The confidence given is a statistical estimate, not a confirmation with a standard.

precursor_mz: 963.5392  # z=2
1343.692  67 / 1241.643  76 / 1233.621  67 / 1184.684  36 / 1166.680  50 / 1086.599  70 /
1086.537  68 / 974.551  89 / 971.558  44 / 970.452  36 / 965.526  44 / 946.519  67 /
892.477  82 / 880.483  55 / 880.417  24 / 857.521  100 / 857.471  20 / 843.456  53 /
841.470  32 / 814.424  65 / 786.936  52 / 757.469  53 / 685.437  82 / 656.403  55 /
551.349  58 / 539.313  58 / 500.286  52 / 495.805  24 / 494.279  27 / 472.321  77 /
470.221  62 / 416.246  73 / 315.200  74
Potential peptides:
1. GATLTIGQVNGGTAVNILAR (probable)
Elemental formula: C82H144N26O27; Monoisotopic mass: 1925.0694 Da; Bond coverage: 6 of 19; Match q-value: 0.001; Protein's organism: Caulobacter vibrioides; Order not shown by the fragments: G1-Q8, T13-A14, V15-N16, I17-R20
Fragment matches:
1343.692  67 "unassigned" / 1241.643  76 "b14+" / 1233.621  67 "unassigned" / 1184.684  36 "y12+" / 1166.680  50 "y12-H2O+" / 1086.599  70 "unassigned" /
1086.537  68 "unassigned" / 974.551  89 "unassigned" / 971.558  44 "y10+" / 970.452  36 "unassigned" / 965.526  44 "unassigned" / 946.519  67 "unassigned" /
892.477  82 "unassigned" / 880.483  55 "unassigned" / 880.417  24 "unassigned" / 857.521  100 "y8+" / 857.471  20 "unassigned" / 843.456  53 "unassigned" /
841.470  32 "b9+" / 814.424  65 "unassigned" / 786.936  52 "unassigned" / 757.469  53 "unassigned" / 685.437  82 "y6+" / 656.403  55 "unassigned" /
551.349  58 "unassigned" / 539.313  58 "b6-H2O+" / 500.286  52 "unassigned" / 495.805  24 "unassigned" / 494.279  27 "unassigned" / 472.321  77 "y4+" /
470.221  62 "unassigned" / 416.246  73 "unassigned" / 315.200  74 "unassigned"

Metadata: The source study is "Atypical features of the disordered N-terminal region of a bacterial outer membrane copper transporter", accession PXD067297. The origin of the sample is Caulobacter vibrioides NA1000. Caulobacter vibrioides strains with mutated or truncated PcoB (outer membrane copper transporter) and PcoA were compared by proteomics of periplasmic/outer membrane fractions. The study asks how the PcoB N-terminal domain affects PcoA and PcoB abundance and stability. Recorded for this sample: strain: NA1000; medium: PYE. Protein digestion was performed with trypsin. Which instrument? timsTOF Pro.